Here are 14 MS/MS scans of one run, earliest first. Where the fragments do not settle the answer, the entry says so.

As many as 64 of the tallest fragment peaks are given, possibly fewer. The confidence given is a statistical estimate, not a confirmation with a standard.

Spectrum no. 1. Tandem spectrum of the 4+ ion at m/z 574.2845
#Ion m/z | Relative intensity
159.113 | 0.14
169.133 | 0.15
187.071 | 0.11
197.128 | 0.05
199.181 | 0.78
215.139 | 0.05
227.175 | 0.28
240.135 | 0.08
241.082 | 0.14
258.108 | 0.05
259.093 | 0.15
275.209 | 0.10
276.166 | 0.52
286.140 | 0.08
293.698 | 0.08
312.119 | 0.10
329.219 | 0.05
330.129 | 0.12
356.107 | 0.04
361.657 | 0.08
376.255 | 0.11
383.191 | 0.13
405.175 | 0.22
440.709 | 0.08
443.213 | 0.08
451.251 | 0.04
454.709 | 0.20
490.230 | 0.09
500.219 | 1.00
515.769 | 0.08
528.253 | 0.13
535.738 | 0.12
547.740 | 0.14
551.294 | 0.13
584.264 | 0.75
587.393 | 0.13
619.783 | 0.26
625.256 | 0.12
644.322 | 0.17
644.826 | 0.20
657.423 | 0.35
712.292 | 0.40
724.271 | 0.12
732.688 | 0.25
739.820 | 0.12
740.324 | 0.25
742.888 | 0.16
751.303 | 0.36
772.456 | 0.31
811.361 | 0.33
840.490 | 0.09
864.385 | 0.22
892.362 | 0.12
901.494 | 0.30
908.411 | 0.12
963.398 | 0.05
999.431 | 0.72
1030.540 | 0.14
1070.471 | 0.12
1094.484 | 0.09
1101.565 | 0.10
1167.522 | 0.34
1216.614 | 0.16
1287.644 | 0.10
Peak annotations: y2 +KK (275.209), y3 +T (376.255), y5++ +PL (293.698), y6 +A (657.423), y6++ (329.219), y7 +D (772.456), y8 +E (901.494), y8++ (451.251), y9 +E (1030.540), y9++ (515.769), y10 +A (1101.565), y10++ (551.294), y11 +D (1216.614), y12 +A (1287.644), y12++ (644.322), b7 (740.324), b8 +A (811.361), b9 +P (908.411), b9++ (454.709), b7-H2O++ (361.657), a2 (159.113), int. ADA (258.108), int. VAD (286.140), int. EEA-H2O (312.119), int. EEA (330.129), int. PVAD (383.191), y12++ isotope (644.826)
Peptide matches: {"VSSAHEEAPVADAEEDAPLTKK": "99%"}
Intensity explained: 32%; Taxon: Caenorhabditis elegans

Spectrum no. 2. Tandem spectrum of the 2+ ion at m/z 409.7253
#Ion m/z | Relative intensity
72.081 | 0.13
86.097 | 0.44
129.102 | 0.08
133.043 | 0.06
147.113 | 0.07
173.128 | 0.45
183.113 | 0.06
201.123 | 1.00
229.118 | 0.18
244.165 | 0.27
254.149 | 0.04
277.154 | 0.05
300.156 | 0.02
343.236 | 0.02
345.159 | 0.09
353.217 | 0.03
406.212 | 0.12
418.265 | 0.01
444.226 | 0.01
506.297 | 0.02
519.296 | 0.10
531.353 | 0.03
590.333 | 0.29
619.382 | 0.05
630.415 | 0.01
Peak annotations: y1 +K (147.113), y3 +C(+57.02)V (406.212), y4 +I (519.296), y5 +A (590.333), b2 +DL (229.118), b3 +A (300.156), y1-H2O (129.102), a2 (201.123), int. AIC(+57.02) (345.159), int. AIC(+57.02)V (444.226), immonium V (72.081), immonium L/I (86.097), immonium C(cam) (133.043)
Peptide matches: {"DLAIC(+57.02)VK": "99%"}
Intensity explained: 71%; Taxon: Caenorhabditis elegans

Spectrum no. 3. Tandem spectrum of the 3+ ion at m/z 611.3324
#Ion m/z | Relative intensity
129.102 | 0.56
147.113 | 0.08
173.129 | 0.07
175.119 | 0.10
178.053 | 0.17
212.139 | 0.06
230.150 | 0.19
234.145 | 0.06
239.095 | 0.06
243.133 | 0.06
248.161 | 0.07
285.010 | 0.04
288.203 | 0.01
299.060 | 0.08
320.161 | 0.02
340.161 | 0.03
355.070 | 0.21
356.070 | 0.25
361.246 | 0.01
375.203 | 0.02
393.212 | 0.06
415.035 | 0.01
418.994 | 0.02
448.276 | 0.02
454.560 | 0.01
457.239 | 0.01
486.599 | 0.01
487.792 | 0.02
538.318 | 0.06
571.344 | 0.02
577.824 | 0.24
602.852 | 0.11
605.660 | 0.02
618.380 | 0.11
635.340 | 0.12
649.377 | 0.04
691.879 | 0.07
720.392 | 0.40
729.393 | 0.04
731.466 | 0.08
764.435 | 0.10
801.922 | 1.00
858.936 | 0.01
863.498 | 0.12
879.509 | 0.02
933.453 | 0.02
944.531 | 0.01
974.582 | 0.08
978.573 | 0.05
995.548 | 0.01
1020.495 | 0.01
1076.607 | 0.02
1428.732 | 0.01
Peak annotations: y1 +R (175.119), y2 +L (288.203), y10++ (577.824), y11++ +D (635.340), y12++ +I (691.879), y13++ +G (720.392), y14++ +Y (801.922), b2 +TK (230.150), b3 +Y (393.212), y8-NH3 (995.548), b2-H2O (212.139), b3-H2O (375.203), precursor-NH3+++ (605.660)
Peptide matches: {"TKYGIDAATSPRPWLR": "99%"}
Intensity explained: 45%; Taxon: Caenorhabditis elegans

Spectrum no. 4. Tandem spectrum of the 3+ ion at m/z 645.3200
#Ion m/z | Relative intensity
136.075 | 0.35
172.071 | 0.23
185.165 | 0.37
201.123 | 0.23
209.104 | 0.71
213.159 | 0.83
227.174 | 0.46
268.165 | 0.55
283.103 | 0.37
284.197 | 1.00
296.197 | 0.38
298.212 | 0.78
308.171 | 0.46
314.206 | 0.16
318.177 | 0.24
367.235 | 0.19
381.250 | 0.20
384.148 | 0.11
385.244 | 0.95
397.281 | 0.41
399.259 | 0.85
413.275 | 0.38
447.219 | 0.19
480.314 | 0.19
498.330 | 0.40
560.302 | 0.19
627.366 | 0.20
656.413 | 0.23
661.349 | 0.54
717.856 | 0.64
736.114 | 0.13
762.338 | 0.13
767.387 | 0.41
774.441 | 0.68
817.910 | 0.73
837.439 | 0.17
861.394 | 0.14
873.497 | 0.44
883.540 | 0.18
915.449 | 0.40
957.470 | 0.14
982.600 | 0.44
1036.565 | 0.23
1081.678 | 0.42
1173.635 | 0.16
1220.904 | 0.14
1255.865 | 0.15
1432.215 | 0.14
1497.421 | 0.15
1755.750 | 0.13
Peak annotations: y3 +NGK (318.177), y4 +E (447.219), y5 +L (560.302), y6 +T (661.349), y7 +L (774.441), y8 +V (873.497), y9 +Y (1036.565), y10 +H (1173.635), y12++ +TC(+57.02) (717.856), y13++ +V (767.387), y14++ +T (817.910), b2 +NG (172.071), b3-NH3 (283.103), b4-NH3 (384.148), int. VLT-H2O (296.197), int. VLT (314.206), immonium Y (136.075)
Peptide matches: {"NGQTVTC(+57.02)HYVLTLENGK": "99%"}
Intensity explained: 33%

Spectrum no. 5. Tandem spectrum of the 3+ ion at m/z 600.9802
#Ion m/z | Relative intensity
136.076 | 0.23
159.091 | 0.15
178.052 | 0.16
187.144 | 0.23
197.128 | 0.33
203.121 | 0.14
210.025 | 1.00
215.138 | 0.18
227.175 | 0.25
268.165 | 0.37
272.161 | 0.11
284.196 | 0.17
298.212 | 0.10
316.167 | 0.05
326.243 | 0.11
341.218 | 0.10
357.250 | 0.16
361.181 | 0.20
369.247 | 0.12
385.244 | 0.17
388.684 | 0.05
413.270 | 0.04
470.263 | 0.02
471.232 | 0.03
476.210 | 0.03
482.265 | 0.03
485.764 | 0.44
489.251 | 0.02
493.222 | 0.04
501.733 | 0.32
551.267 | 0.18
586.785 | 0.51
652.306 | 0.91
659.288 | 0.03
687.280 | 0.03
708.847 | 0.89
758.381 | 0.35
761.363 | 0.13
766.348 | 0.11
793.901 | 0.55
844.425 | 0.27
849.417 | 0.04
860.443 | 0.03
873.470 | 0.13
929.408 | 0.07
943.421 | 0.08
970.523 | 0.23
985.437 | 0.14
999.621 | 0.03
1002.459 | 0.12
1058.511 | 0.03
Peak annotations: y3 +EGR (361.181), y4 +D (476.210), y7++ +GSR (388.684), y9 +PE (1002.459), y9++ (501.733), y10++ +V (551.267), y11++ +A (586.785), y12++ +M (652.306), y13++ +L (708.847), y14++ +V (758.381), y15++ +A (793.901), y16++ +T (844.425), b2 +IT (215.138), b4 +AV (385.244), y9-NH3 (985.437), y9-NH3++ (493.222), b2-H2O (197.128), b3-H2O (268.165), a2 (187.144), a4 (357.250), int. TAV (272.161), int. AVL (284.196), int. LMA (316.167)
Peptide matches: {"ITAVLMAVPEGSRDEGR": "99%"}
Intensity explained: 62%; Taxon: Caenorhabditis elegans

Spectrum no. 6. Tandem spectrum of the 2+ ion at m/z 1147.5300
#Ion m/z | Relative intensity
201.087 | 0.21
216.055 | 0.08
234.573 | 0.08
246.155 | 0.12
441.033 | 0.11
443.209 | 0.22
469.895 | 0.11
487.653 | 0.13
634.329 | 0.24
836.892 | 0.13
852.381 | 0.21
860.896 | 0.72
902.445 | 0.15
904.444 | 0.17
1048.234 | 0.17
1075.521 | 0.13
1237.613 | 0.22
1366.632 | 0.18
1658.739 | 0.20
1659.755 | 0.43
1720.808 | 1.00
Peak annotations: y2 +AR (246.155), y6 (634.329), y11 (1237.613), y12 +E (1366.632), y15 +PQE (1720.808), y15++ (860.896), b4 (443.209), y15-NH3++ (852.381), int. AE (201.087)
Peptide matches: {"EIAEMPQEEFDNQVSGMIAR": "90%"}
Intensity explained: 63%; Taxon: Caenorhabditis elegans

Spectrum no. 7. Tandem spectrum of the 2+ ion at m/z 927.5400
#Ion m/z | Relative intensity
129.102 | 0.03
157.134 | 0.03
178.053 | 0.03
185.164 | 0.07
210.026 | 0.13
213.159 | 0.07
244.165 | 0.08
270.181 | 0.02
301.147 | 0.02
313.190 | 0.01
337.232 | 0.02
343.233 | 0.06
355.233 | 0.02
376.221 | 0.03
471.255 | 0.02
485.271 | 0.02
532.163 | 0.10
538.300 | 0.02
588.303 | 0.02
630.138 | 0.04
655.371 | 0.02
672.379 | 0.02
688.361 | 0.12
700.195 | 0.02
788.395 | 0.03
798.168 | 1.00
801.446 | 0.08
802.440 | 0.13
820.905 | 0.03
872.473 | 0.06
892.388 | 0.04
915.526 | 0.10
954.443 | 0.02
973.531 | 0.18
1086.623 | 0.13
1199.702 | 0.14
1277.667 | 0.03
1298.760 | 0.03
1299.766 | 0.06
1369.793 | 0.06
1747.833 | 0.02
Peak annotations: y3 +PVK (343.233), y7 (688.361), y8 +L (801.446), y9 +A (872.473), y10 +T (973.531), y11 +L (1086.623), y12 +L (1199.702), y13 +V (1298.760), y14 +A (1369.793), b5 (485.271), b7 +AV (655.371), y1-H2O (129.102), b6-H2O (538.300), a2 (157.134)
Peptide matches: {"ALATQAVLLTALGNSSPVK": "99%"}
Intensity explained: 32%; Taxon: Caenorhabditis elegans

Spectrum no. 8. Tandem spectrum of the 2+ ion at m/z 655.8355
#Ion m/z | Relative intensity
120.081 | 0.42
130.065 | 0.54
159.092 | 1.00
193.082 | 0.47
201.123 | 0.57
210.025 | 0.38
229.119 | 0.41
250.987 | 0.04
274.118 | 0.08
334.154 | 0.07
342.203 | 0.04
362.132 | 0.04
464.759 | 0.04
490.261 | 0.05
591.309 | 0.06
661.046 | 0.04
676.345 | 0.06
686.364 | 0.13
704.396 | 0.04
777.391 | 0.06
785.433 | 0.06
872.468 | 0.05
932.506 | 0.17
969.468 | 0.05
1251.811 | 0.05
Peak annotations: y2 +SS (193.082), y8 (969.468), b2 +DL (229.119), b3 +L (342.203), b6 +TKD (686.364), b7 +V (785.433), b8 +F (932.506), a2 (201.123), int. WS (274.118), int. FW (334.154), immonium F (120.081), immonium W (159.092)
Peptide matches: {"DLLTKDVFWSS": "99%"}
Intensity explained: 71%; Taxon: Caenorhabditis elegans

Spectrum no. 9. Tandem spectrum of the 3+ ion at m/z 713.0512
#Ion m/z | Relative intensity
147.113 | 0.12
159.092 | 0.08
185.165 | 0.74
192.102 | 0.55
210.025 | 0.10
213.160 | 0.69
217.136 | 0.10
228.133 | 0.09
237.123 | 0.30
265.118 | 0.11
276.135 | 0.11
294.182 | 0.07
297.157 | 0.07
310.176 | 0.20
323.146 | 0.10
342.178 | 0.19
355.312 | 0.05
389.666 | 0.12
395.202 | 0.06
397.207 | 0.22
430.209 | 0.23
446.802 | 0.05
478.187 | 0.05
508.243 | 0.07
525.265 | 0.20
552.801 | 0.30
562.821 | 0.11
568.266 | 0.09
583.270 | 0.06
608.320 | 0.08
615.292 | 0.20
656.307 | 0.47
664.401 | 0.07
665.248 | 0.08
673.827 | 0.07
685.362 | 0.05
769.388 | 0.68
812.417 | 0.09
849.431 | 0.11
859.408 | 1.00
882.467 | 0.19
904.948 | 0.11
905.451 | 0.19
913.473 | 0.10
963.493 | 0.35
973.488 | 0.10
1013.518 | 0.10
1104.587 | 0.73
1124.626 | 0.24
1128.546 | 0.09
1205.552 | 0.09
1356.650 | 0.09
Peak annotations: y1 +K (147.113), y2 +Y (310.176), y3 +S (397.207), y4 +Q (525.265), y5 +M (656.307), y6 +L (769.388), y7 +L (882.467), y8 +M (1013.518), y9 +D (1128.546), y11 +DL (1356.650), y14++ +NVK (849.431), b2 +VL (213.160), b10 (1124.626), b10++ (562.821), y4-NH3 (508.243), y15-NH3++ (904.948), a2 (185.165), int. VQ (228.133), int. VQN (342.178), y15-NH3++ isotope (905.451)
Peptide matches: {"VLVQNVKDLDMLLMQSYK": "99%"}
Intensity explained: 47%; Taxon: Caenorhabditis elegans

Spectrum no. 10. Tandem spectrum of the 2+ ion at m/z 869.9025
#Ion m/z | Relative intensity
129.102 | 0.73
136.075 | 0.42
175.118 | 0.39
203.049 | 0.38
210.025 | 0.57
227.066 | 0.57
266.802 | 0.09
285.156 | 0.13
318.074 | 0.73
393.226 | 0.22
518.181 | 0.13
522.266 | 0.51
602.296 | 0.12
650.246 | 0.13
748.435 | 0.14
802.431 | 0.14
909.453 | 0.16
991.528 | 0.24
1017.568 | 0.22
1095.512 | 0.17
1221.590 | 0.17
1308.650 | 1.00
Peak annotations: y1 +R (175.118), y3 +FA (393.226), y4 +E (522.266), y6 +LL (748.435), y8 +DQ (991.528), y10 +TE (1221.590), y11 +S (1308.650), b1 +(+42.01)-C(+57.02) (203.049), b2 +D (318.074), b4 +IS (518.181), y10-H2O++ (602.296)
Peptide matches: {"(+42.01)-C(+57.02)DISTEDQLLEFAR": "99%"}
Intensity explained: 55%; Taxon: Caenorhabditis elegans

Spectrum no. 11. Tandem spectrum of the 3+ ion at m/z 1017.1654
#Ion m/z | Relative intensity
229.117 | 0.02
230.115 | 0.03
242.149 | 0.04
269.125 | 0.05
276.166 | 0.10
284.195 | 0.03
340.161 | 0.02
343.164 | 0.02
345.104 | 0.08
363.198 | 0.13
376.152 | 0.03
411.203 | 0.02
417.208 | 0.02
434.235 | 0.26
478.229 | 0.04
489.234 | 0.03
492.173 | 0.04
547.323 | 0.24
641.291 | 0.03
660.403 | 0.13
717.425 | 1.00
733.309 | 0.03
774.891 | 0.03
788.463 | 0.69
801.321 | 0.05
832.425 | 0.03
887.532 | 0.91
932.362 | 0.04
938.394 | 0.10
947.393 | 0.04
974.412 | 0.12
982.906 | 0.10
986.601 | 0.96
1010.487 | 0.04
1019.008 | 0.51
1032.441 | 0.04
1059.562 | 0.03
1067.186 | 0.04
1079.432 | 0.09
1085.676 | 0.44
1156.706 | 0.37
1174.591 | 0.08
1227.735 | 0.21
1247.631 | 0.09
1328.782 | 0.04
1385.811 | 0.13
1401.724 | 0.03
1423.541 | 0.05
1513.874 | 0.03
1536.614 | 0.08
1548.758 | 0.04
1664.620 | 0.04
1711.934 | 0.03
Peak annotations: y2 +TR (276.166), y3 +S (363.198), y4 +A (434.235), y5 +L (547.323), y6 +L (660.403), y7 +G (717.425), y8 +A (788.463), y9 +V (887.532), y10 +V (986.601), y11 +V (1085.676), y12 +A (1156.706), y13 +A (1227.735), y14 +T (1328.782), y15 +G (1385.811), y16 +Q (1513.874), y21++ (1059.562), b4 (478.229), b5 +Y (641.291), b6 +C(+57.02) (801.321), b7 +M (932.362), b8 +F (1079.432), b11 +NDD (1423.541), b12 +I (1536.614), b16++ (947.393), b17++ +A (982.906), b18++ +V (1032.441), y4-NH3 (417.208), b16-H2O++ (938.394), int. DI (229.117), int. GTA (230.115), int. IQ (242.149), int. GLL (284.195), int. NDD (345.104), int. FNDD (492.173)
Peptide matches: {"YKGEYC(+57.02)MFNDDIQGTAAVVVAGLLASTR": "99%"}
Intensity explained: 84%; Taxon: Caenorhabditis elegans

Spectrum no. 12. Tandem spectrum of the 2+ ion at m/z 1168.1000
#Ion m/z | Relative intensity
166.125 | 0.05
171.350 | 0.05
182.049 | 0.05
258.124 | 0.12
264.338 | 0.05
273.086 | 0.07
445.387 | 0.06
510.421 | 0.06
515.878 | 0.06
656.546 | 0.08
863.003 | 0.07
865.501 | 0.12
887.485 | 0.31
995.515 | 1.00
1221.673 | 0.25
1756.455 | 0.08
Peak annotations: y9 (995.515), y11 +LI (1221.673), b2 +AW (258.124)
Peptide matches: {"AWIDTNDAGAVLIPFSGAFELK": "60%"}

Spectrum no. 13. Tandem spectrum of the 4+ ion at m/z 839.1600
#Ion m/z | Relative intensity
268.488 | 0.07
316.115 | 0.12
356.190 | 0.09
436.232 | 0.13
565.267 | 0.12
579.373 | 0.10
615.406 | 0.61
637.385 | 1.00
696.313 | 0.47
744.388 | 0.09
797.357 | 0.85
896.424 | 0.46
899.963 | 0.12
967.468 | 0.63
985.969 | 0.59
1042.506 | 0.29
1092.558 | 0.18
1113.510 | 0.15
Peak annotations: y3 +NFR (436.232), y4 +E (565.267), y5 +M (696.313), y6 +T (797.357), y7 +V (896.424), y8 +A (967.468), b6 (744.388), int. DAE (316.115)
Peptide matches: {"EKMELIDLEDDTIDAEVLNSLAVTMENFR": "90%"}
Intensity explained: 47%; Taxon: Caenorhabditis elegans

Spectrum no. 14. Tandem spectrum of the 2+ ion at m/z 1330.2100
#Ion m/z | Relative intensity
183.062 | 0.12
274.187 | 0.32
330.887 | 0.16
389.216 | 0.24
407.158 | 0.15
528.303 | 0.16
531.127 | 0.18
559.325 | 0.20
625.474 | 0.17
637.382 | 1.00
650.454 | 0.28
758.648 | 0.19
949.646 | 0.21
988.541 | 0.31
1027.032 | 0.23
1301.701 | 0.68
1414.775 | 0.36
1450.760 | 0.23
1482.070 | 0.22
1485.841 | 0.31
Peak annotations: y2 +VR (274.187), y3 +D (389.216), y5 +GI (559.325), y9 (988.541), y12 +EAL (1301.701), y13 +I (1414.775), y14 +A (1485.841)
Peptide matches: {"SELTSTEAIELAIEALQTSLGIDVR": "90%"}
Intensity explained: 42%; Taxon: Caenorhabditis elegans

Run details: Derived from Caenorhabditis elegans. The study asks whether mild iron depletion, through frataxin silencing or the iron chelator bipyridine, protects C. elegans against hypoxia-, age- and proteotoxicity-induced neuromuscular decline, possibly by counteracting ferroptosis. Proteomics of worm lysates was used to examine the mechanism. Sample details: material: whole worms; extract: tryptic digest of worm lysate. Digestion was done with trypsin. The instrument was Q Exactive.